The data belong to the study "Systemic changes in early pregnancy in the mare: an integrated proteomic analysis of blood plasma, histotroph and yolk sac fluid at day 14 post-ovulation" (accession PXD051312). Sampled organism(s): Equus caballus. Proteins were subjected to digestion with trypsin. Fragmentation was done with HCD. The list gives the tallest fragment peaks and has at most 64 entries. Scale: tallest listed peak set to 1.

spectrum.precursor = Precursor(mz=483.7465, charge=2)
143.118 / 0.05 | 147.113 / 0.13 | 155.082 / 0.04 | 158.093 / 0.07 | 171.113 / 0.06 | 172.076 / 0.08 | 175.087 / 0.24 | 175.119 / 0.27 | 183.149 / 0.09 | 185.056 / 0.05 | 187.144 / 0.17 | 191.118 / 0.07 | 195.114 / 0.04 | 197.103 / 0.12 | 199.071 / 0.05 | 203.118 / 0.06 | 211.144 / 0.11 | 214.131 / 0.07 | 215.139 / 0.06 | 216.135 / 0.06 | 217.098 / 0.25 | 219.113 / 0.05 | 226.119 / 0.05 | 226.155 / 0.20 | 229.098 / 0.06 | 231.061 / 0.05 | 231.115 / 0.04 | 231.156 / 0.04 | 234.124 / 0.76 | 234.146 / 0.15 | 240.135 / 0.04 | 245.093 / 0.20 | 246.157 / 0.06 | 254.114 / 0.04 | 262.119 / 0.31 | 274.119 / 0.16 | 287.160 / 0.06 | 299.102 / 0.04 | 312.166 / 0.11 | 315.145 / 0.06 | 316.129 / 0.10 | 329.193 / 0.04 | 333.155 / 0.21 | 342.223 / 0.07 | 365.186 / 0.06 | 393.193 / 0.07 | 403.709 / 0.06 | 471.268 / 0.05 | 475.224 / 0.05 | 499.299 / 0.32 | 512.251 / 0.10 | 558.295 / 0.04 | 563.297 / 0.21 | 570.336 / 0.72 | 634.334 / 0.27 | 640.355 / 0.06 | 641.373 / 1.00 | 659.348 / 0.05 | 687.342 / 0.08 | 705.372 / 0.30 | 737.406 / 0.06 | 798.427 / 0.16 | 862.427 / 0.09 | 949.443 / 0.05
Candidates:
#1 NFAAGIM[Oxidation]AR (0.99)
Chemical formula: C41H67N13O12S
Calculated monoisotopic mass: 965.4753 Da
Explained intensity: 56%
Cleavages seen: 6 of 8
From protein: Inter-alpha-trypsin inhibitor heavy chain 4 (ITIH4, A0A3Q2H3F6)
Residues: 415-423
Explained peaks: 175.119: y1; 246.157: y2; 393.193: y3; 563.297: y5; 634.334: y6; 705.372: y7; 262.119: b2; 333.155: b3; 158.093: y1-17; 329.193: y3-64; 499.299: y5-64; 570.336: y6-64; 641.373: y7-64; 245.093: b2-17; 315.145: b3-18; 316.129: b3-17; 234.124: a2